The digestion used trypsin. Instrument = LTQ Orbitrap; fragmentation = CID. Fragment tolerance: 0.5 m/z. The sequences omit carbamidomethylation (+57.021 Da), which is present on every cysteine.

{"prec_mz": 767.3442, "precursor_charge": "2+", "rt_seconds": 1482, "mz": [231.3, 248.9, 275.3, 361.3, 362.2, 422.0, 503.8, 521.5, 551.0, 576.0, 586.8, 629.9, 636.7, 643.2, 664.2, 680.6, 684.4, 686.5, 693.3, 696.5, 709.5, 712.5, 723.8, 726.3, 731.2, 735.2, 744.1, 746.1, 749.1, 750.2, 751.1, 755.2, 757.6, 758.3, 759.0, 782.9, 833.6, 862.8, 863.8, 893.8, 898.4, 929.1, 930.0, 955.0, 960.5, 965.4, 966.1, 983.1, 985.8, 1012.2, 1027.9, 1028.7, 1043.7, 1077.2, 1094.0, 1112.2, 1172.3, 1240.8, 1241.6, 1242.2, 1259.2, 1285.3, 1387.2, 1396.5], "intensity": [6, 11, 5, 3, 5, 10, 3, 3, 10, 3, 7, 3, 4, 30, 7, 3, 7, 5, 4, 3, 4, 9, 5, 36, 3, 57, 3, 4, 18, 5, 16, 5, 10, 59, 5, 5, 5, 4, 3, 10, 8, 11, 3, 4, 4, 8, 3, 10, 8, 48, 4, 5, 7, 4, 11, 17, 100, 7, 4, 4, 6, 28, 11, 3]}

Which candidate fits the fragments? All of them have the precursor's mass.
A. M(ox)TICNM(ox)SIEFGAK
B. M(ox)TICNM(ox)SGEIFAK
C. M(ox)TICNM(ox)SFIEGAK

A: M(ox)TICNM(ox)SIEFGAK. Counting the matched b and y ions gives 19 for A, 13 for B and 15 for C.

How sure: 0.99
Labelled peaks:
* 1172.3 = y10
* 758.3 = precursor-H2O^2
* 1012.2 = y9
* 643.2 = y11^2
* 1285.3 = y11
* 1112.2 = b9
* 751.1 = y7
* 248.9 = b2
* 983.1 = b8
* 551.0 = y5
* 422.0 = y4
* 664.2 = y6
* 1259.2 = b10
* 782.9 = b6
* 1242.2 = b10-NH3